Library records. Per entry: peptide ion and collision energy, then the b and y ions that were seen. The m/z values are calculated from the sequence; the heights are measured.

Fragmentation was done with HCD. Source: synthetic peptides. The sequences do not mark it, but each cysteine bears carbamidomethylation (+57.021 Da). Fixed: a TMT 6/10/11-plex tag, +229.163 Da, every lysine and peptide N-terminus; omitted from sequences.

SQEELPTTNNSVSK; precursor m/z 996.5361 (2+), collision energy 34
[317.202,17] = b1
[376.276,29] = y1
[445.261,17] = b2
[463.308,52] = y2
[562.376,13] = y3
[574.303,32] = b3
[588.825,4] = y9(2+)
[645.367,2] = y10(2+)
[649.408,14] = y4
[703.346,100] = b4
[763.451,11] = y5
[816.430,92] = b5
[877.494,12] = y6
[913.483,4] = b6
[978.542,14] = y7
[1014.531,8] = b7
[1079.589,5] = y8
[1115.578,4] = b8
[1176.642,64] = y9
[1229.621,3] = b9
[1289.726,11] = y10
[1343.664,3] = b10
[1418.769,5] = y11
[1430.696,2] = b11
[1547.811,2] = y12

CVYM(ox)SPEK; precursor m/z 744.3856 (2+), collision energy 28
[376.276,100] = y1
[390.201,100] = b1
[489.269,100] = b2
[602.371,100] = y3
[652.333,33] = b3
[689.403,67] = y4

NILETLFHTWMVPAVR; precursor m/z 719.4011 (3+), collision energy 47
[175.119,48] = y1
[274.187,3] = y2
[344.213,68] = b1
[345.224,9] = y3
[442.277,41] = y4
[457.297,85] = b2
[541.346,16] = y5
[570.381,59] = b3
[599.345,3] = b8(2+)
[649.869,3] = b9(2+)
[672.386,26] = y6
[699.424,100] = b4
[800.472,83] = b5
[858.465,32] = y7
[913.556,29] = b6
[959.513,28] = y8
[1060.624,10] = b7
[1096.572,7] = y9
[1243.641,3] = y10

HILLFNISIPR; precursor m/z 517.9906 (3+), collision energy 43
[175.119,13] = y1
[184.118,4] = b1(2+)
[240.660,6] = b2(2+)
[272.172,25] = y2
[297.202,11] = b3(2+)
[353.744,4] = b4(2+)
[367.229,100] = b1
[385.256,7] = y3
[472.288,43] = y4
[480.313,85] = b2
[585.372,25] = y5
[593.397,55] = b3
[699.415,16] = y6
[706.481,17] = b4
[846.483,9] = y7
[853.550,2] = b5
[959.567,2] = y8
[967.593,2] = b6

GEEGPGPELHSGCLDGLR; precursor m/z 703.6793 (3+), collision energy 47
[175.119,51] = y1
[287.192,12] = b1
[288.203,2] = y2
[345.224,100] = y3
[416.234,40] = b2
[460.251,6] = y4
[507.743,1] = y9(2+)
[545.277,52] = b3
[573.336,4] = y5
[602.298,83] = b4
[699.351,11] = b5
[733.366,4] = y6
[756.373,65] = b6
[790.388,11] = y7
[853.425,4] = b7
[877.420,26] = y8
[982.468,20] = b8
[1014.479,6] = y9
[1095.552,4] = b9
[1127.563,2] = y10

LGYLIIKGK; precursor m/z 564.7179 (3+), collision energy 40
[343.254,55] = b1
[376.276,23] = y1
[395.781,22] = y3(2+)
[400.276,39] = b2
[433.297,93] = y2
[452.323,33] = y4(2+)
[508.865,33] = y5(2+)
[563.339,79] = b3
[630.428,25] = b7(2+)
[646.939,19] = y7(2+)
[658.939,6] = b8(2+)
[675.450,70] = y8(2+)
[676.423,100] = b4
[789.507,70] = b5
[790.555,58] = y3
[902.591,34] = b6
[903.639,54] = y4
[1016.723,29] = y5
[1129.807,11] = y6
[1349.892,4] = y8

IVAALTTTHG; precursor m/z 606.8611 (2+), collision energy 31
[213.098,100] = y2
[314.146,26] = y3
[343.254,15] = b1
[415.194,10] = y4
[442.323,11] = b2
[513.360,10] = b3
[516.241,7] = y5
[569.345,18] = b9(2+)
[584.397,30] = b4
[629.325,2] = y6
[697.481,32] = b5
[700.362,2] = y7
[771.400,3] = y8
[798.529,26] = b6
[870.468,6] = y9
[899.576,13] = b7
[1000.624,21] = b8

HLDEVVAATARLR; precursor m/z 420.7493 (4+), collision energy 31
[175.119,8] = y1
[184.118,8] = b1(2+)
[240.660,2] = b2(2+)
[288.203,2] = y2
[298.174,58] = b3(2+)
[308.698,2] = y5(2+)
[344.217,11] = y6(2+)
[362.695,37] = b4(2+)
[367.229,66] = b1
[379.735,62] = y7(2+)
[412.229,8] = b5(2+)
[429.269,100] = y8(2+)
[461.763,2] = b6(2+)
[478.804,35] = y9(2+)
[480.313,7] = b2
[515.341,1] = y4
[543.325,33] = y10(2+)
[595.340,14] = b3
[600.838,29] = y11(2+)
[616.389,2] = y5
[657.380,2] = y12(2+)
[687.426,2] = y6
[724.383,21] = b4
[758.463,3] = y7
[823.451,5] = b5

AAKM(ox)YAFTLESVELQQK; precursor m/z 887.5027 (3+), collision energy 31
[301.207,10] = b1
[316.700,5] = y3(2+)
[365.255,6] = b3(2+)
[372.244,5] = b2
[373.242,5] = y4(2+)
[376.276,72] = y1
[437.763,3] = y5(2+)
[438.772,6] = b4(2+)
[504.334,94] = y2
[520.304,15] = b5(2+)
[530.814,2] = y7(2+)
[555.823,42] = b6(2+)
[629.357,47] = b7(2+)
[632.393,100] = y3
[651.877,1] = y9(2+)
[679.881,69] = b8(2+)
[702.401,1] = y10(2+)
[729.502,3] = b3
[736.423,48] = b9(2+)
[745.477,82] = y4
[800.944,90] = b10(2+)
[844.460,70] = b11(2+)
[874.520,97] = y5
[876.538,8] = b4
[893.994,24] = b12(2+)
[958.516,84] = b13(2+)
[973.588,31] = y6
[1015.058,29] = b14(2+)
[1039.601,3] = b5
[1060.620,60] = y7
[1079.087,19] = b15(2+)
[1110.638,5] = b6
[1143.116,10] = b16(2+)
[1145.132,1] = y15(2+)
[1189.663,42] = y8
[1257.707,4] = b7
[1302.747,19] = y9
[1358.754,4] = b8
[1403.794,15] = y10
[1471.838,3] = b9
[1550.863,10] = y11
[1600.881,3] = b10
[1621.900,3] = y12
[1687.913,2] = b11
[1784.963,1] = y13
[1786.981,1] = b12
[1916.024,1] = b13

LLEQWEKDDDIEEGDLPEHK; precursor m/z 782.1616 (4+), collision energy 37
[257.171,51] = y2(2+)
[321.692,9] = y3(2+)
[343.254,18] = b1
[370.219,64] = y4(2+)
[376.276,56] = y1
[426.761,24] = y5(2+)
[456.338,10] = b2
[512.785,4] = y7(2+)
[513.335,52] = y2
[585.381,15] = b3
[642.377,22] = y3
[693.413,11] = b7(2+)
[698.370,2] = y10(2+)
[713.440,20] = b4
[739.430,71] = y4
[750.927,17] = b8(2+)
[808.440,24] = b9(2+)
[852.514,5] = y5
[865.954,79] = b10(2+)
[899.519,6] = b5
[917.457,3] = b19(3+)
[922.496,25] = b11(2+)
[967.541,2] = y6
[987.017,24] = b12(2+)
[1024.562,4] = y7
[1028.561,7] = b6
[1051.538,11] = b13(2+)
[1080.049,6] = b14(2+)
[1137.562,100] = b15(2+)
[1153.605,3] = y8
[1194.105,12] = b16(2+)
[1307.152,2] = b18(2+)

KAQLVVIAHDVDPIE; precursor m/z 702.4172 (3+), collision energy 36
[148.060,8] = y1
[261.145,15] = y2
[358.197,35] = y3
[393.766,13] = b3(2+)
[450.308,17] = b4(2+)
[473.224,6] = y4
[499.842,52] = b5(2+)
[549.376,100] = b6(2+)
[587.428,3] = b1
[605.918,73] = b7(2+)
[641.437,85] = b8(2+)
[709.966,4] = b9(2+)
[767.479,35] = b10(2+)
[786.524,3] = b3
[817.014,4] = b11(2+)
[874.527,27] = b12(2+)
[899.608,6] = b4
[998.676,7] = b5
[1097.745,13] = b6
[1210.829,7] = b7
[1281.866,7] = b8